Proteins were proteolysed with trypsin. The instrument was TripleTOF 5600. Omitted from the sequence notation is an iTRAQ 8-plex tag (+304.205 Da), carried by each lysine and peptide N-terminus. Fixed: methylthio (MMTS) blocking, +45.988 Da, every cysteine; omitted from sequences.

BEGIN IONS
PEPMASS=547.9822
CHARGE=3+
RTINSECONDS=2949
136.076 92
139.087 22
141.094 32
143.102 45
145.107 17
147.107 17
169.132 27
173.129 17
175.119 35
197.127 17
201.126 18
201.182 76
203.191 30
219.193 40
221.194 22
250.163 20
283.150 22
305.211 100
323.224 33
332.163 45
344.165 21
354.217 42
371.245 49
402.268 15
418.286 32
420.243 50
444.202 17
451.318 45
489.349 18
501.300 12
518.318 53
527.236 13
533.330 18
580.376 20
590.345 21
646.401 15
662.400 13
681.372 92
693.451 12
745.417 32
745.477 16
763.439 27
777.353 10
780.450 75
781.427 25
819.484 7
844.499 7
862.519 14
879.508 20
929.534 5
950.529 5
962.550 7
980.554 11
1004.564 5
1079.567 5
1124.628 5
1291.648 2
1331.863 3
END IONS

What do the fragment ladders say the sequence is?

For precursor m/z 547.9822 and charge 3+: neutral mass 1640.925 Da.

The y ions, taken from the C-terminus, build up from water plus a proton (19.018):
y1 175.119: +156.101 = R
y3 371.245: +196.126 = a gap that may be P + V (this step gives no order)
y4 518.318: +147.073 = F
y5 681.372: +163.054 = Y
y6 780.450: +99.078 = V
y7 879.508: +99.058 = V
y8 980.554: +101.046 = T
MH+ minus the last y ion: 661.38 = residues left unassigned

Beginning at a proton (1.007), read the b ions from the N-terminus:
b1 402.268: +401.261 = P with the terminal +304.21
b ion 763.439: +361.171 = residues left unassigned
b ion 1124.628: +361.189 = residues left unassigned

Joining the ladders at b 402.268 and y 980.554: 260.12 = a gap that may be L/I + M(+15.99), or P + Y (this step gives no order)

Result: P<260.12>TVVYF<196.126>R, incomplete where a mass is shown.

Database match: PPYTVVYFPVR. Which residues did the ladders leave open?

260.12 Da is PY, whose residues add up to 260.116.
196.126 Da is PV, whose residues add up to 196.121.
The peptide's calculated mass is 1640.923 Da.

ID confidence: 99%
Fragment assignments:
- 175.119: y1+
- 371.245: y3+
- 518.318: y4+
- 681.372: y5+
- 780.450: y6+
- 879.508: y7+
- 980.554: y8+
- 402.268: b1+
- 763.439: b4+
- 1124.628: b7+
- 354.217: y3-NH3+
- 962.550: y8-H2O+
- 745.417: b4-H2O+
- 844.499: b5-H2O+
- 136.076: imm(Y)
- 305.211: intact tag